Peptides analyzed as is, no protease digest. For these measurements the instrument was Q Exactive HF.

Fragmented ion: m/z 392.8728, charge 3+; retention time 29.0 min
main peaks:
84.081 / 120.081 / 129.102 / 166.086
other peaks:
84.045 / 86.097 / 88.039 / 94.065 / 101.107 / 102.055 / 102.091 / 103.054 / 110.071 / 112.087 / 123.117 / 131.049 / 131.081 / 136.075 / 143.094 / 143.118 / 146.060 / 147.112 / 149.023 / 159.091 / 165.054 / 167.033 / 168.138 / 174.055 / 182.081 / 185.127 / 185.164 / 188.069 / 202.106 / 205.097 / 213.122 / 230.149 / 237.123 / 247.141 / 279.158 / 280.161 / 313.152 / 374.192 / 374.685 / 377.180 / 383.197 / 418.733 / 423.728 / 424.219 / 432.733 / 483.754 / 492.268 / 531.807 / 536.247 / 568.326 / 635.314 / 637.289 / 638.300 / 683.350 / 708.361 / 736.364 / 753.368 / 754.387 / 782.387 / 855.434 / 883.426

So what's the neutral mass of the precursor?
1175.597 Da [(m/z − 1.00728) × 3].

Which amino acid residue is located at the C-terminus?
Phenylalanine, written F.

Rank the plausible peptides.
KTYTDRVFF (confidence 99%)

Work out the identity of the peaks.
166.086 → y1
313.152 → y2
568.326 → y4
683.350 → y5
230.149 → b2
383.197 → b6 2+
432.733 → b7 2+
213.122 → b2-NH3
374.192 → b6-H2O 2+
374.685 → b6-NH3 2+
423.728 → b7-H2O 2+
424.219 → b7-NH3 2+
101.107 → a1
247.141 → int. VF
536.247 → int. YTDR
84.081 → imm K-NH3
88.039 → imm D
112.087 → imm R-NH3
120.081 → imm F
136.075 → imm Y